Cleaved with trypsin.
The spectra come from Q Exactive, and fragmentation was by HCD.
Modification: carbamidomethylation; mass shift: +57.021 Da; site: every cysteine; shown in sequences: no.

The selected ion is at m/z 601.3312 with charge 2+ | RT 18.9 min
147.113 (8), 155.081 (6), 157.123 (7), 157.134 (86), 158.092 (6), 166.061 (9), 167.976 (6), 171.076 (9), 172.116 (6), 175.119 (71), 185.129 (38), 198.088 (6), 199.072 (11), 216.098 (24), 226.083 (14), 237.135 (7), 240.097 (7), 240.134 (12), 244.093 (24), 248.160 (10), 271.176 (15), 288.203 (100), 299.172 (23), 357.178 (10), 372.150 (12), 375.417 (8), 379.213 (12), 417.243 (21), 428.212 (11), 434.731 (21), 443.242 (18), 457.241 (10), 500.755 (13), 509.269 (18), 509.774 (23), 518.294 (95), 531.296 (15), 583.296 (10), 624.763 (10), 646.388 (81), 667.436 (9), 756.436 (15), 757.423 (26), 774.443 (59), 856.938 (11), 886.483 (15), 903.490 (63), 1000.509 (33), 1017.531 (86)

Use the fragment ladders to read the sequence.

The neutral mass of the precursor (m/z 601.3312, 2+) is 1200.648 Da.

The y series is read from the C-terminus and starts from water plus a proton (19.018):
y1 175.119: +156.101 = R
y2 288.203: +113.084 = L/I
y3 417.243: +129.040 = E
y4 518.294: +101.051 = T
y5 646.388: +128.094 = K
y6 774.443: +128.055 = Q
y7 903.490: +129.047 = E
y8 1017.531: +114.041 = N
Delta mass, final y ion to intact peptide (MH+): 184.12 = a gap, perhaps A + L/I

For the b series, read from the N-terminus and start from a proton (1.007):
b2 185.129: +184.122 = a gap, perhaps A + L/I
b3 299.172: +114.043 = N
b4 428.212: +129.040 = E

Partial sequence: [184.122 Da]NEQKTELR. Mass does not tell L from I, so L stands for either.

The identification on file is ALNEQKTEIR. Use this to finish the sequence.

AL accounts for the 184.122 gap (calc. 184.121).
Calculated mass 1200.646 Da; observed 1200.648 Da.

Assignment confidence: 0.99
Interpreted peaks: 175.119 = y1 | 288.203 = y2 | 417.243 = y3 | 518.294 = y4 | 646.388 = y5 | 774.443 = y6 | 903.490 = y7 | 1017.531 = y8 | 509.269 = y8^2 | 185.129 = b2 | 299.172 = b3 | 428.212 = b4 | 158.092 = y1-NH3 | 756.436 = y6-H2O | 757.423 = y6-NH3 | 379.213 = y6-NH3^2 | 443.242 = y7-H2O^2 | 1000.509 = y8-NH3 | 500.755 = y8-NH3^2 | 157.134 = a2 | 271.176 = a3 | 216.098 = int. NE-CO | 226.083 = int. NE-H2O | 244.093 = int. NE | 357.178 = int. LNE | 372.150 = int. NEQ | 509.774 = y8^2 M+1